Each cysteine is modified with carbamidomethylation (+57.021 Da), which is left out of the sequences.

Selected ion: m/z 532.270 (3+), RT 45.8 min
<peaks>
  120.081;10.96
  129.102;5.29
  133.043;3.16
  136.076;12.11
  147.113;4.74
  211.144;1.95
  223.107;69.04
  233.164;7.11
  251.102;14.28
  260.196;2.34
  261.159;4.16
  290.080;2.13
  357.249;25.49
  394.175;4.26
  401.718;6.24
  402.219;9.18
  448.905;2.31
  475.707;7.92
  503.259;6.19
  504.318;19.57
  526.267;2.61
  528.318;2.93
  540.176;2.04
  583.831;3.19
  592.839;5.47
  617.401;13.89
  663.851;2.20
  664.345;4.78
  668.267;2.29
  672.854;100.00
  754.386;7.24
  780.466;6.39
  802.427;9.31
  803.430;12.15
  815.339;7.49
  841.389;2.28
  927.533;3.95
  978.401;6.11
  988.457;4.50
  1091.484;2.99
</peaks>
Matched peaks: y1 (147.113), y2 (260.196), y3 (357.249), y4 (504.318), y5 (617.401), y6 (780.466), y7 (927.533), y8++ (528.318), y9++ (592.839), y10++ (672.854), y10+++ (448.905), y11++ (754.386), y11+++ (503.259), b2 (251.102), b4 (540.176), b5 (668.267), b6 (815.339), b7 (978.401), b8 (1091.484), y1-H2O (129.102), y9-H2O++ (583.831), y10-H2O++ (663.851), y10-NH3++ (664.345), a2 (223.107), prec-H2O+++ (526.267), internal-PL (211.144), internal-LF-CO (233.164), internal-LF (261.159), internal-CE (290.080), Imm-F (120.081), Imm-C(cam) (133.043), Imm-Y (136.076)
Possible peptides:
#1 SYCEKFYLFPLK | firm, 99%
Modifications: only the fixed ones; Molecular formula: C78H111N15O19S; Matched intensity: 87%; Cleavages seen: 11 of 11; Precursor neutral mass: 1593.788 Da

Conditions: Conditions of this sample: run type: standard. The experiment used HCD for fragmentation. No biological sample was used; the peptides were synthesised.